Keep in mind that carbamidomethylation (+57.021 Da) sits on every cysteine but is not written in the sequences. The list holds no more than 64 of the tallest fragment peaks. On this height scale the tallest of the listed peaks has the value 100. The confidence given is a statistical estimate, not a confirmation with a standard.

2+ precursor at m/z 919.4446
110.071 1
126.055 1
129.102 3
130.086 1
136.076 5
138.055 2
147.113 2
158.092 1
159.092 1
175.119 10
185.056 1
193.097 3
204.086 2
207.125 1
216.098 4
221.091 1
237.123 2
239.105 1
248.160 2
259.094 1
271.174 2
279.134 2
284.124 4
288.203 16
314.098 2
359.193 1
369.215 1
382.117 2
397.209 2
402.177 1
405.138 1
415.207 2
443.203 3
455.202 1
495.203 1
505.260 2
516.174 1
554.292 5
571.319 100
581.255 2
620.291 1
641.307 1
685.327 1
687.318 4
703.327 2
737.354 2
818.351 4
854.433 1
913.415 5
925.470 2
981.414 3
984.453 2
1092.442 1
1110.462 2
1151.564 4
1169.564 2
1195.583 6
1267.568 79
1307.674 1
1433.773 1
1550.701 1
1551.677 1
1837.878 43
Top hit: SQWERPEAPADPGEIR
Probability: 99%
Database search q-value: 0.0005
Precursor neutral mass: 1836.875 Da
Peak annotations: 158.092 y1-NH3+; 159.092 imm W; 175.119 y1+; 216.098 b2+; 271.174 y2-NH3+; 284.124 int. PAD; 288.203 y2+; 397.209 int. PGEI; 402.177 b3+; 554.292 y5-NH3+; 571.319 y5+; 581.255 int. PEAPAD; 687.318 b5+; 854.433 y8+; 913.415 b7+; 925.470 y9+; 984.453 b8+; 1151.564 y11+; 1267.568 b11+; 1307.674 y12+; 1837.878 parent+

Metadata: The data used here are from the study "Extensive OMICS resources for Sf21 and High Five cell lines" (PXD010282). The study covers Spodoptera frugiperda and Trichoplusia ni. Sample details: strain: Sf21; material: cells; extract: tryptic peptides, high pH reversed-phase prefractionated; method: MaxQuant Andromeda peak list, HCD FTMS. Enzyme: trypsin. Where isotope peaks gave a fragment's charge, it was converted to its singly charged m/z.